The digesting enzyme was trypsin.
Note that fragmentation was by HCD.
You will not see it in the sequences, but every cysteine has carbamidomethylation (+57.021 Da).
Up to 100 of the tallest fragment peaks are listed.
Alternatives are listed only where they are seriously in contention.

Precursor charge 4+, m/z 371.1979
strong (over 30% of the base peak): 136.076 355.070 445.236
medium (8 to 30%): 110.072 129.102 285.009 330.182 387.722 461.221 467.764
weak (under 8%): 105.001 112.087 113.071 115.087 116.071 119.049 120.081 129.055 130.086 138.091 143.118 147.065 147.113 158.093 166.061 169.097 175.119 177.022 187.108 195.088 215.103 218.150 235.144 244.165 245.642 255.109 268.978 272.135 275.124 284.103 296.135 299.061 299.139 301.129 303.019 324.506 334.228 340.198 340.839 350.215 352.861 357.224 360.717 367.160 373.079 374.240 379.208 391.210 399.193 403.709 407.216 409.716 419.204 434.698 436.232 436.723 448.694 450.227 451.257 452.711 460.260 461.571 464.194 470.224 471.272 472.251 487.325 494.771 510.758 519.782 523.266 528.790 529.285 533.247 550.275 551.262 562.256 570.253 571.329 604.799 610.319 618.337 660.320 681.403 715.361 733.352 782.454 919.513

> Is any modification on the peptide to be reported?
Modifications to report: none.

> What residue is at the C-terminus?
K, lysine.

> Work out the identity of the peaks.
110.072 -> imm H; 129.102 -> y1-H2O; 130.086 -> y1-NH3; 136.076 -> imm Y; 147.113 -> y1; 235.144 -> a2; 244.165 -> y5²⁺; 296.135 -> int(HTG); 352.861 -> y10³⁺; 374.240 -> y4; 407.216 -> y11³⁺; 451.257 -> y9-H2O²⁺; 460.260 -> y9²⁺; 461.571 -> y12³⁺; 464.194 -> int(YYH); 487.325 -> y5; 519.782 -> y10-H2O²⁺; 528.790 -> y10²⁺; 610.319 -> y11²⁺; 681.403 -> y7; 782.454 -> y8; 919.513 -> y9

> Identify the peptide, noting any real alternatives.
VYYHHTGHIGGIK
Confidence: high, 99%

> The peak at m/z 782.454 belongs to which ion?
The m/z 782.454 peak is y8, meaning the last 8 residues (TGHIGGIK), charge 1+.